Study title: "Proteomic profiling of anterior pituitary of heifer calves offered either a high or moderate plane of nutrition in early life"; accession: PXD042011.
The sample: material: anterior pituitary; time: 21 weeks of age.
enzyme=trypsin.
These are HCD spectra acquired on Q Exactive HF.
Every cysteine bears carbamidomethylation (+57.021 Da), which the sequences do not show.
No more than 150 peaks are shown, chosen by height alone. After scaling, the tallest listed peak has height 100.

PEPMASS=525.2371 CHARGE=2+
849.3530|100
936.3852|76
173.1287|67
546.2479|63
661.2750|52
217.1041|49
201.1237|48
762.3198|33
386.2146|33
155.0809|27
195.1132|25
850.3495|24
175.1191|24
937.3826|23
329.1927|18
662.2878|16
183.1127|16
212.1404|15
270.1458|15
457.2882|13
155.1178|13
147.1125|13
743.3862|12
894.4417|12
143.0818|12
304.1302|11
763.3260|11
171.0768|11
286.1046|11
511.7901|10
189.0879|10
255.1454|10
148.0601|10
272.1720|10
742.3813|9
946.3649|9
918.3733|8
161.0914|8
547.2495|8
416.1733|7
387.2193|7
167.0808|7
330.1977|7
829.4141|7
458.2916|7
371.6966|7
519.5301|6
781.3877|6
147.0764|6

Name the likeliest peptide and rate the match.
LSSTDCGGPR
Confidence: 99%

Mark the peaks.
155.0809 internal GP; 161.0914 internal ST-CO; 171.0768 internal ST-H2O; 173.1287 a2; 175.1191 y1; 183.1127 b2-H2O; 189.0879 internal ST; 201.1237 b2; 255.1454 y2-NH3; 270.1458 b3-H2O; 272.1720 y2; 329.1927 y3; 330.1977 y3 13C; 386.2146 y4; 387.2193 y4 13C; 416.1733 y8-H2O 2+; 546.2479 y5; 547.2495 y5 13C; 661.2750 y6; 762.3198 y7; 763.3260 y7 13C; 849.3530 y8; 850.3495 y8 13C; 918.3733 y9-H2O; 936.3852 y9; 937.3826 y9 13C

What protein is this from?
Lutropin subunit beta (LHB, P04651), residues 115 to 124.